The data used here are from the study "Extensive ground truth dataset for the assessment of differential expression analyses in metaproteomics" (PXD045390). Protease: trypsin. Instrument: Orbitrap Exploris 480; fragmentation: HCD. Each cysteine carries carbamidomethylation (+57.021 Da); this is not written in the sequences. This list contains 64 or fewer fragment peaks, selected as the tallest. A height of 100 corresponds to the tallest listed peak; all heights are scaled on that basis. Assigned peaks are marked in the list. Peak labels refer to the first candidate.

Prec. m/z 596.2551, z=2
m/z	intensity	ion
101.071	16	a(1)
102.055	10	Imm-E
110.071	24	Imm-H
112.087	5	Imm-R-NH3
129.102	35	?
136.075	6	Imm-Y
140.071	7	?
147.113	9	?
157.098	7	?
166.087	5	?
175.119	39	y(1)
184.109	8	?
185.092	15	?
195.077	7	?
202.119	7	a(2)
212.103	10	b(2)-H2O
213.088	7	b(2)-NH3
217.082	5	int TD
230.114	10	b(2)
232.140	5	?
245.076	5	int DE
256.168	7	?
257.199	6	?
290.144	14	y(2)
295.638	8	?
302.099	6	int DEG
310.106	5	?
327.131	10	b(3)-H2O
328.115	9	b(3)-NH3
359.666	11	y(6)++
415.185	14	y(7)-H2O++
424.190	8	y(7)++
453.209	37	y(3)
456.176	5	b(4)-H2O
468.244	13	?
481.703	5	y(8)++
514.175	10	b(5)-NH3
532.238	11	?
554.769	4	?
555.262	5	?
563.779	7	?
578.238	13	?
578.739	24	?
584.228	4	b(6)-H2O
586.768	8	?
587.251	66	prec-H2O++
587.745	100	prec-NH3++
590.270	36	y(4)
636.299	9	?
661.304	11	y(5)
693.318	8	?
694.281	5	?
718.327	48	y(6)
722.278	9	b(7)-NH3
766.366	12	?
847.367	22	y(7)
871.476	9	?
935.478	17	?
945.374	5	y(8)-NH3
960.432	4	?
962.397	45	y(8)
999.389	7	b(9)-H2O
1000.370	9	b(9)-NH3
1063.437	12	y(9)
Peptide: QTDEGAHYDR - high
Mods: none; Theoretical neutral mass: 1190.4952 Da; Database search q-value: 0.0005; Precursor neutral mass: 1190.496 Da; Order not shown by the fragments: none